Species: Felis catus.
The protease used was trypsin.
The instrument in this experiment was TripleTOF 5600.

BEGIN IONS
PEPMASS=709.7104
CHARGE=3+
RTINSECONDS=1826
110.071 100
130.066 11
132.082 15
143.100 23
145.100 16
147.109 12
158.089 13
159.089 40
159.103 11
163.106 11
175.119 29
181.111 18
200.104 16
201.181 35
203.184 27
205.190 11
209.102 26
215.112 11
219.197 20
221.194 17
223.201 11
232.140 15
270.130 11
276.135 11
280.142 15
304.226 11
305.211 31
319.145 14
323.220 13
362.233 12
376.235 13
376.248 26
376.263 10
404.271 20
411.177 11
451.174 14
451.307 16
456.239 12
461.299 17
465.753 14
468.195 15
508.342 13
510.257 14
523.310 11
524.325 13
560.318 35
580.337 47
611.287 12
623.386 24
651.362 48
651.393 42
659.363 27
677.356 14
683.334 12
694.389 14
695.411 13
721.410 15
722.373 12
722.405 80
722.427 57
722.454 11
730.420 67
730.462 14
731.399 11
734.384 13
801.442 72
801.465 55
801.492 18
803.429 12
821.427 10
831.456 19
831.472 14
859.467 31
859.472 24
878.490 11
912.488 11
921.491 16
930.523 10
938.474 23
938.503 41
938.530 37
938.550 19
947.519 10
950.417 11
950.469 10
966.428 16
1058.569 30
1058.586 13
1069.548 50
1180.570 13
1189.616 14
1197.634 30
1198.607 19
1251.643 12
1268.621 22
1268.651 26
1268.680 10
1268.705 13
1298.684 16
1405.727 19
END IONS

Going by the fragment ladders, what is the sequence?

The precursor has m/z 709.7104 and charge 3+, which gives a neutral mass of 2126.109 Da.

y fragments, read from the C-terminus, starting with one water and one proton (19.018):
y1 175.119: +156.101 = R
y2 232.140: +57.021 = G
y? 560.318: +328.178 = an unresolved gap
y? 730.420: +170.102 = a gap that could be A + V, or G + L/I
y? 801.465: +71.045 = A
y? 1069.548: +268.083 = a gap that could be H + M
y? 1268.651: +199.103 = a gap that could be A + Q
y? 1405.727: +137.076 = H
Subtract the last y ion from the whole peptide (MH+): 721.39 = an unresolved gap

The b-ion series, read from the N-terminus, with a start of 1.007 (one proton):
b1 376.248: +375.241 = A with the terminal +304.21
b2 523.310: +147.062 = F
b3 580.337: +57.027 = G
b5 722.405: +142.068 = possibly A + A
b6 859.472: +137.067 = H
b7 930.523: +71.051 = A
b8 1058.569: +128.046 = Q
b9 1189.616: +131.047 = M

Across the two ladders, b 1189.616 to the complement of y 801.465: 137.04 = H

Result: (+304.21)-AFG[gap 142.068]HAQMHA[gap 170.102][gap 328.178]GR, incomplete where a mass is shown.

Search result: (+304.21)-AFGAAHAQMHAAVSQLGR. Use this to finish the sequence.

Gap 142.068 -> AA (142.074)
Gap 170.102 -> AV (170.106)
Gap 328.178 -> SQL (328.175)
Whole peptide: calculated 2126.111 Da, measured 2126.109.

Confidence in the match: 99%
Explained peaks:
mz,ion
110.07,immonium H
722.41,b5
730.42,y7
801.47,y8
1069.55,y10
580.34,b3
938.50,y9
560.32,y5
305.21,tag ion
1058.57,b8
1197.63,y11
175.12,y1
376.25,b1
1268.65,y12
859.47,b6
1405.73,y13
921.49,y9-NH3
200.10,internal GAA
280.14,internal AAH
232.14,y2
465.75,b7²⁺
831.47,a6
1189.62,b9
1180.57,y11-NH3
1251.64,y12-NH3
912.49,b7-H2O
411.18,internal MHAA
215.11,y2-NH3
276.14,internal FGA
523.31,b2
930.52,b7